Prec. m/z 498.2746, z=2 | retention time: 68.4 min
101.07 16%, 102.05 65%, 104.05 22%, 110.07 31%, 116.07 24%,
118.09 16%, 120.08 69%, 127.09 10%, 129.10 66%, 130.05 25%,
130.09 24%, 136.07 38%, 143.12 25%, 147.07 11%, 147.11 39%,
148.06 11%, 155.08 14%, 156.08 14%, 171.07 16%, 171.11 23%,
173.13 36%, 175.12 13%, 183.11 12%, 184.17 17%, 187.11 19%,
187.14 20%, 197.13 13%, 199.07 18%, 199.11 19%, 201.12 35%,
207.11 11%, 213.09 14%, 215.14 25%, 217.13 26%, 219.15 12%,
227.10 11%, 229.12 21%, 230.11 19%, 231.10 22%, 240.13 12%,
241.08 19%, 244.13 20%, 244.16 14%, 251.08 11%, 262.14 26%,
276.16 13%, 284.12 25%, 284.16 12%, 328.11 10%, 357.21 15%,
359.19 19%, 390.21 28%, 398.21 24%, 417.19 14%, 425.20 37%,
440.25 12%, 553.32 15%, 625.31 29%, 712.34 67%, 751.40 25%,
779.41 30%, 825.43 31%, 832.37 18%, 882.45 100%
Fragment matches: 882.45 = y8; 712.34 = y6; 129.10 = y1-H2O; 147.11 = y1; 136.07 = Y immonium; 425.20 = y3; 825.43 = y7; 625.31 = y5; 262.14 = y2; 143.12 = a2; 130.09 = y1-NH3; 171.11 = b2; 244.13 = y2-H2O; 440.25 = b5-H2O
Interpretation: LGLSSLYDK [99%]
Mods: none
Precursor mass error: +1.1 ppm
Explained intensity: 35%
Bond coverage: 7 of 8
Protein: Hpt domain-containing protein (GXM18_00065, A0ABX6J1R8)
Residues: 72-80
Taxon: Blautia producta
Order taken from the database: S5-L6

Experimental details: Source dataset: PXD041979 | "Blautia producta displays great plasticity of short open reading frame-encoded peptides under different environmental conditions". The specimen is from Blautia producta ATCC 27340 = DSM 2950. Sample details: strain: DSM 2950; genome: CP039126; material: cells; time: exponential phase; medium: YCFA; extract: low-molecular-weight fraction, basic depletion (ACN/TEAB). The protease used was trypsin. Tandem mass spectra were obtained by HCD.